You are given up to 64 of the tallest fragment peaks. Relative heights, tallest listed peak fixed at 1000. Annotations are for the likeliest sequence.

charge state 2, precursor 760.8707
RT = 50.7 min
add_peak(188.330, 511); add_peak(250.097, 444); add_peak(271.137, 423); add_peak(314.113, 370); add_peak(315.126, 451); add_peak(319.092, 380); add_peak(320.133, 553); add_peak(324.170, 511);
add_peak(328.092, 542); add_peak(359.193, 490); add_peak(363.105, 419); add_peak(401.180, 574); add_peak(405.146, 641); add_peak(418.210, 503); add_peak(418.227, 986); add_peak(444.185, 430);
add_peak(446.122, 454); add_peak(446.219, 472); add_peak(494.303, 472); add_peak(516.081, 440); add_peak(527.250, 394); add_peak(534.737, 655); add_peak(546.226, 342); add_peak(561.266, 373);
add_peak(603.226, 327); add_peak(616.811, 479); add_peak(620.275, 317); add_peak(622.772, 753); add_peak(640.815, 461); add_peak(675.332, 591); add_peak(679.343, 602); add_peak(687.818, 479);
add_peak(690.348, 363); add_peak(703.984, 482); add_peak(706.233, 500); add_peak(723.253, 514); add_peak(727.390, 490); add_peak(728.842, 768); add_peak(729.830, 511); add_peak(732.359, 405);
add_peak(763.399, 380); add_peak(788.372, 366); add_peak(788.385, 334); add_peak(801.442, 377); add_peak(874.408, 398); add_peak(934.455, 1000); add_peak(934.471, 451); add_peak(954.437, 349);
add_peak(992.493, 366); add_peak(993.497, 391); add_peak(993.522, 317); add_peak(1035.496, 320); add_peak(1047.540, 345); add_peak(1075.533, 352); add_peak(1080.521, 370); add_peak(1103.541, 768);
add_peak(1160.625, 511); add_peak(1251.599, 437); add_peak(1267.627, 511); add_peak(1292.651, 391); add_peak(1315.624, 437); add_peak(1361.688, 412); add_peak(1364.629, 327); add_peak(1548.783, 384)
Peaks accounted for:
* 359.193 = y3
* 446.219 = y4
* 763.399 = y7
* 1103.541 = y10
* 1364.629 = y12
* 271.137 = b2
* 418.210 = b3
* 1075.533 = b9
* 616.811 = y11-H2O++
* 401.180 = b3-NH3
Matches:
* [+57.0215]-VNFPENGFLSPDK [strong]
Matched intensity: 16%
Backbone bonds with an ion: 6 of 12
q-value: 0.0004
Species: Homo sapiens
Measured neutral mass: 1519.727 Da

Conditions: The sample was prepared from Homo sapiens. Experimental condition: strain: FreeStyle 293-F; material: cells; treatment: glucagon (1-29); dose: 1 µM; time: 10 min. The proteins had been digested by trypsin.